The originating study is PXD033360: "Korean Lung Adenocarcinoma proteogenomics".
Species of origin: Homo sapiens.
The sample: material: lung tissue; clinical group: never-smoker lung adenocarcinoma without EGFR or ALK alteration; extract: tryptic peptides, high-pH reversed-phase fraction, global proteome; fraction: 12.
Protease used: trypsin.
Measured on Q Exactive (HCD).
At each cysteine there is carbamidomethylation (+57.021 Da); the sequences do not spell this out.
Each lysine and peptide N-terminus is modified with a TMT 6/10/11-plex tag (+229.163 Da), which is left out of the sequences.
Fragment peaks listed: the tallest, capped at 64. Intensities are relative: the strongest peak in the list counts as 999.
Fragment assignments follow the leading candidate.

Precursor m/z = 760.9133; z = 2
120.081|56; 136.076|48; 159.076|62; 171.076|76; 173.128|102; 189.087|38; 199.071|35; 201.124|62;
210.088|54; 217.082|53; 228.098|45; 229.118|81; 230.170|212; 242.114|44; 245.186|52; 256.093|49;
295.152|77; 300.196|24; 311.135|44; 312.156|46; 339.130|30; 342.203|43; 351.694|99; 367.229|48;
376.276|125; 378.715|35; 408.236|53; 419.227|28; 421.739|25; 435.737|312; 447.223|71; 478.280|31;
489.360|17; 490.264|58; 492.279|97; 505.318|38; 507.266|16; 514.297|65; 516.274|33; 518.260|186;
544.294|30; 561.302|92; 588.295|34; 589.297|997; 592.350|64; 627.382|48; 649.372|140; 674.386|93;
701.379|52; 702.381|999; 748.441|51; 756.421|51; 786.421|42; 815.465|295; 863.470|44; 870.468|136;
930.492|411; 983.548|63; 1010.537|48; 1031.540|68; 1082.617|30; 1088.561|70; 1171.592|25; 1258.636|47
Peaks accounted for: 159.076: int TG; 171.076: int TS-H2O; 173.128: int SL-CO; 189.087: int TS; 199.071: int DT-H2O; 201.124: int SL; 217.082: int DT; 229.118: int LD; 230.170: cleaved tag; 245.186: y2; 342.203: int ILD; 419.227: a2; 447.223: b2; 490.264: a3; 518.260: b3; 561.302: a4; 589.297: b4; 674.386: a5; 702.381: b5; 815.465: b6; 930.492: b7; 1031.540: b8; 1088.561: b9; 1171.592: b10-H2O; 1258.636: b11-H2O
First choice: GCAAILDTGTSLI
ID confidence: high
Modifications: only the fixed ones
Elemental formula: C62[13C]4H114N15[15N]O22S
Error: +0.1 ppm
Share of listed intensity explained: 64%
Backbone bonds with an ion: 9 of 12
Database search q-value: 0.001
Organism: Homo sapiens
Measured neutral mass: 1519.812 Da